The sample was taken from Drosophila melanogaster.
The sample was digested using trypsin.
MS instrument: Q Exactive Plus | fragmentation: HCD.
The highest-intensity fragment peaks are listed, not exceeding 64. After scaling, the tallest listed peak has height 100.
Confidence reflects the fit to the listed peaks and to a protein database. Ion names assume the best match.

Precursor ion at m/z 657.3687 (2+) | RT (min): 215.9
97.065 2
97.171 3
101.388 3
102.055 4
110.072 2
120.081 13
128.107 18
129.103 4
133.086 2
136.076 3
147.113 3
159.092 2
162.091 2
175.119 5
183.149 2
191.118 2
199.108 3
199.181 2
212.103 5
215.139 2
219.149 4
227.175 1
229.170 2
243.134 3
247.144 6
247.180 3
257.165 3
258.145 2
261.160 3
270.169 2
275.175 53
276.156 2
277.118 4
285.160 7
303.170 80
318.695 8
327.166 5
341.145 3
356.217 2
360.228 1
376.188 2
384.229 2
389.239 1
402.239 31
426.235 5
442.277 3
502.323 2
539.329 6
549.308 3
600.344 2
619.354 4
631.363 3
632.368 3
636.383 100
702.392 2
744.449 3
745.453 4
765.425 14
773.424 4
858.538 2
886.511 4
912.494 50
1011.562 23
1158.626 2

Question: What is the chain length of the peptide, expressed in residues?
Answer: 11 amino acid residues.

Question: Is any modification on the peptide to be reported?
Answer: Yes. On the peptide: acetylation on the N-terminus.

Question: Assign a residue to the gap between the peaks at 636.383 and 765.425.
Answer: The two peaks differ by 129.042; this matches glutamate (E), residue mass 129.043.

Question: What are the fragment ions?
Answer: imm E = 102.06, imm F = 120.08, a1 = 128.11, y1 = 175.12, int FV-CO = 219.15, int FV = 247.14, y5^2 = 270.17, a2 = 275.18, int FE = 277.12, b2-H2O = 285.16, b2 = 303.17, y6^2 = 318.70, int VFE = 376.19, b3-H2O = 384.23, b3 = 402.24, y4 = 442.28, y5 = 539.33, b4 = 549.31, y6-NH3 = 619.35, y6 = 636.38, y7 = 765.43, y8 = 912.49, y9 = 1011.56, y10 = 1158.63

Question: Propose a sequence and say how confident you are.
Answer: [Acetyl]-IFVFEPPPGIR (very likely)

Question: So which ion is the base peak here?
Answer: mz=636.383; ion=y6; description=the last 6 residues (PPPGIR), charge 1+

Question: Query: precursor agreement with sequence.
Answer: Calculation gives m/z 657.3663, hence an error of +3.7 ppm.

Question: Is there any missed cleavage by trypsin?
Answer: Missed sites: 0.

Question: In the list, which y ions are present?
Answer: y1, y4, y5, y6, y7, y8, y9 and y10.